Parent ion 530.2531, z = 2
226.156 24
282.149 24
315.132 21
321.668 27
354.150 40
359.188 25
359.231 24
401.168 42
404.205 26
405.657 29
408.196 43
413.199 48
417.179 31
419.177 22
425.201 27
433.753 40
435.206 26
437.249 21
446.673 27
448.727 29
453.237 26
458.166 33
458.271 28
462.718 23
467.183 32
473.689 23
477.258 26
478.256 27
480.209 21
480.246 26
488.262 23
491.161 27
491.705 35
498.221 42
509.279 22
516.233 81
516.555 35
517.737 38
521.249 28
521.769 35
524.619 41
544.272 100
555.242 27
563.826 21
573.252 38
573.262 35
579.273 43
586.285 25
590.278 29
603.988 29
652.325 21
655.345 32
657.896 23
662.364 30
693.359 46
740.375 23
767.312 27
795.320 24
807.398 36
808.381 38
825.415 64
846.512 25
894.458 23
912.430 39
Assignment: KTEQGPPSSE (secure, 99%)
Mods: none
Elemental formula: C43H70N12O19
Theoretical neutral mass: 1058.4880 Da
Share of listed intensity explained: 29%
Backbone bonds with an ion: 6 of 9
Organism: Mus musculus
Peaks accounted for:
419.18 y4
516.23 y5
573.25 y6
359.19 b3
544.27 b5
825.42 b8
912.43 b9
401.17 y4-H2O
498.22 y5-H2O
555.24 y6-H2O
807.40 b8-H2O
808.38 b8-NH3
404.21 b8-H2O++
521.25 p-H2O++

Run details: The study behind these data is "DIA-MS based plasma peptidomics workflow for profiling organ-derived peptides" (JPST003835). Sample origin: Mus musculus. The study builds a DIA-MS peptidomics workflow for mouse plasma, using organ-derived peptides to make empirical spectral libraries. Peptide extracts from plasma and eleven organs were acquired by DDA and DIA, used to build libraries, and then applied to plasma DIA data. The sample: material: liver; extract: endogenous peptide extract. Data were acquired on peptides that had not been treated with a protease. The spectra were recorded on timsTOF HT.